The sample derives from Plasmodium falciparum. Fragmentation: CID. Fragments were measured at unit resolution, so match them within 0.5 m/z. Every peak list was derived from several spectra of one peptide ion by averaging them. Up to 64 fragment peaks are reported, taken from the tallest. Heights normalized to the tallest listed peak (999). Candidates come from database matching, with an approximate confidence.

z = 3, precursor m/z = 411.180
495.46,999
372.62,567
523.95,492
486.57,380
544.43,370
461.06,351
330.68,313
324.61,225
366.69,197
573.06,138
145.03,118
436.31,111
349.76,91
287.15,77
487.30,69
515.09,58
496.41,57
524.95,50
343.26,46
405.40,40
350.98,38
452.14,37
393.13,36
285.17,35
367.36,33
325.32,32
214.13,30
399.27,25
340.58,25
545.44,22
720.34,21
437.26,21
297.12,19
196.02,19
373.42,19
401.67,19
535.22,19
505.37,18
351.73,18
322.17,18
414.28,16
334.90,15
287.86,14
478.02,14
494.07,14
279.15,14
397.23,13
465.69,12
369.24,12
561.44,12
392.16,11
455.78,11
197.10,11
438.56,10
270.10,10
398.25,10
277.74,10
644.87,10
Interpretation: SGS[+79.9663]TVFHNFR
Estimated confidence: 0.65
Alternative assignments: SGST[+79.9663]VFHNFR (0.30)
The peaks do not settle the modification site.
Annotated peaks (first sequence): 145.03 -> b2; 214.13 -> b3-H3PO4; 287.15 -> y4++; 349.76 -> b7-H3PO4++; 405.40 -> precursor-H2O+++; 436.31 -> y3; 437.26 -> y3 iso1; 461.06 -> y7++; 495.46 -> y8-H3PO4++; 523.95 -> y9-H3PO4++; 544.43 -> y8++; 573.06 -> y9++ or y4; 720.34 -> y5